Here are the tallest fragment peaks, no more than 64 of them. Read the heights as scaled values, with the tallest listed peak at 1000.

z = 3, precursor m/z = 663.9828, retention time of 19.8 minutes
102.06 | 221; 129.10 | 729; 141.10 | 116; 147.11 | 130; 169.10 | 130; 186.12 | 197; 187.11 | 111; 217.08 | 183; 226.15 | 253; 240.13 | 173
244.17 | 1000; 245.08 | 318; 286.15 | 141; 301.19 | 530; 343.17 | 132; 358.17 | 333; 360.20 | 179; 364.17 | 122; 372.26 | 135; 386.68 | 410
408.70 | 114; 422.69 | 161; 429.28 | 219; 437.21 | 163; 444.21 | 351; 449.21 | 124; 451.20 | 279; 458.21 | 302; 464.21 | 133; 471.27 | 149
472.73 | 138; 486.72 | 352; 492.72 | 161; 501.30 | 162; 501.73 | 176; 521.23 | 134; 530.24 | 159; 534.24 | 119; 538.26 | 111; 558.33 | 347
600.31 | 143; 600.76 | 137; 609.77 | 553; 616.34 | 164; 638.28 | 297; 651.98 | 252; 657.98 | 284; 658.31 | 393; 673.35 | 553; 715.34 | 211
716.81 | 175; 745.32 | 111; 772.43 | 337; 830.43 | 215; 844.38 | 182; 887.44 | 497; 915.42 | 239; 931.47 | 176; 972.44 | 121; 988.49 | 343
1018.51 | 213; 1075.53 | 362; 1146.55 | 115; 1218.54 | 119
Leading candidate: REGKEDEASTDVDEK[Carbamidomethyl]PK
Assignment confidence: 0.30
Close rivals: REGKEDEASTDVD[Carbamidomethyl]EKPK (prob. 0.25); REGKEDEASTDVDE[Carbamidomethyl]KPK (prob. 0.20)
Assigned peaks under the best match:
immonium E	102.06
y1-H2O	129.10
y1	147.11
int(GK)	186.12
int(TD)	217.08
y2-H2O	226.15
y2	244.17
int(ED)	245.08
b2	286.15
b3	343.17
b6 2+	358.17
b7 2+	422.69
y3	429.28
b8-H2O 2+	449.21
b8 2+	458.21
b4	471.27
b9-H2O 2+	492.72
b9 2+	501.73
y9 2+	538.26
y4	558.33
b5	600.31
b11-H2O 2+	600.76
b11 2+	609.77
precursor-H2O 3+	657.98
precursor-NH3 3+	658.31
y5	673.35
b6	715.34
b13 2+	716.81
b7	844.38
y7	887.44
b8	915.42
y8	988.49
y9	1075.53
y10	1146.55

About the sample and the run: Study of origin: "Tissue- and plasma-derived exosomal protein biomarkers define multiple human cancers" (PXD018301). Organisms in this study: Homo sapiens and Mus musculus. Experimental condition: strain: 4T1 (breast cancer cell line); material: exosomes from cell culture supernatant; extract: sequential ultracentrifugation, tryptic digest. Peptides were produced with trypsin as the protease. Fragmented by HCD.